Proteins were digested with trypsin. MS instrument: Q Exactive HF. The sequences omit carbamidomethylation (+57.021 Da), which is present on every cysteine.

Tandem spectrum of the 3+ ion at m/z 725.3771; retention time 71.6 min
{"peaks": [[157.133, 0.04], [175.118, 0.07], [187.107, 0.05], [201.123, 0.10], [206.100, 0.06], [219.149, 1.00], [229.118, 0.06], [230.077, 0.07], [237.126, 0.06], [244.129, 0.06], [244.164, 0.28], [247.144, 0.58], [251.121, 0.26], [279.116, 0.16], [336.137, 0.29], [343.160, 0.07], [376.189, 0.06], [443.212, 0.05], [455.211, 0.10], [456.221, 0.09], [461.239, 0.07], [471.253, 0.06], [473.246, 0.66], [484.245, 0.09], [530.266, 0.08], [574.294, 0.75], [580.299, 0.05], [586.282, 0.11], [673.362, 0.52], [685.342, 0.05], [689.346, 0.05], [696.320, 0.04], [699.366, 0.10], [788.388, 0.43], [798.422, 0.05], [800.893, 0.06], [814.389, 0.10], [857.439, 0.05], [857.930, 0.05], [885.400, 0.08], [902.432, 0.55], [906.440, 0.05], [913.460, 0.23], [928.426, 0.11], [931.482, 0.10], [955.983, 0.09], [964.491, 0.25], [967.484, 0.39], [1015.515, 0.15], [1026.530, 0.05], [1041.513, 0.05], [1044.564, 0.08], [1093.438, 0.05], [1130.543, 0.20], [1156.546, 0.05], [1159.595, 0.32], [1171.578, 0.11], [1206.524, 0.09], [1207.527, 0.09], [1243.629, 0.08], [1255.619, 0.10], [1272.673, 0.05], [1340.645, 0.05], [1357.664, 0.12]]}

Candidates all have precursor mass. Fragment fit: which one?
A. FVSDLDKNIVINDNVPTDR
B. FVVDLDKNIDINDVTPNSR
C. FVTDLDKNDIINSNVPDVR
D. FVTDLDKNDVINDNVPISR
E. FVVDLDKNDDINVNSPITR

(B)
The b and y ion matches total 3 for A, 23 for B, 4 for C, 4 for D and 10 for E.

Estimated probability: 0.99
Assigned peaks:
175.118	y1
201.123	internal VT
219.149	a2
229.118	internal DL
230.077	internal ND
237.126	y4++
244.129	internal DK
247.144	b2
343.160	internal NID
376.189	y3
443.212	internal VDLD
456.221	y4-NH3
461.239	b4
471.253	internal LDKN
473.246	y4
574.294	y5
580.299	b10++
673.362	y6
685.342	b12-NH3++
689.346	b6
788.388	y7
800.893	y14++
857.439	y15++
885.400	y8-NH3
902.432	y8
906.440	y16-NH3++
931.482	b8
955.983	y17-NH3++
964.491	y17++
1015.515	y9
1044.564	b9
1130.543	y10
1159.595	b10
1243.629	y11
1272.673	b11
1340.645	y12-NH3
1357.664	y12